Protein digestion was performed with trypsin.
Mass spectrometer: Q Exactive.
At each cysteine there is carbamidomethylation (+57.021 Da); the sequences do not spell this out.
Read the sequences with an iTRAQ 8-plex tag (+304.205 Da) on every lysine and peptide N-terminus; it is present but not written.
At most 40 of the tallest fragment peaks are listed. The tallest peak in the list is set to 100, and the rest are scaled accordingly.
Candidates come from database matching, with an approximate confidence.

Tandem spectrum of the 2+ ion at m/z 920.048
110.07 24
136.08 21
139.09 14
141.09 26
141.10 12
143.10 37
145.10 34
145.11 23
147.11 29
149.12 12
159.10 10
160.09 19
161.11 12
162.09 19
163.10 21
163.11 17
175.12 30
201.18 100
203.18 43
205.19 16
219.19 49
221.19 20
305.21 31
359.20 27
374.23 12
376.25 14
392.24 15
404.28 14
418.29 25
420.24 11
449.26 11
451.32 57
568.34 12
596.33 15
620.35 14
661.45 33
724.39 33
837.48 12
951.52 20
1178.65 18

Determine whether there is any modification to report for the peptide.
Modifications to report: none.

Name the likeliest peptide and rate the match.
SGFQINLNPLK
Estimated confidence: firm

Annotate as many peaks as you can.
392.24 = b(1) | 449.26 = b(2) | 451.32 = y(1) | 568.34 = a(3) | 596.33 = b(3) | 661.45 = y(3) | 724.39 = b(4) | 837.48 = b(5) | 951.52 = b(6) | 1178.65 = b(8)

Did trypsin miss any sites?
No site was missed.

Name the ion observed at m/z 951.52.
The ion b(6) gives the peak at m/z 951.52; it corresponds to the first 6 residues (SGFQIN), charge 1+.

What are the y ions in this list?
y1 and y3.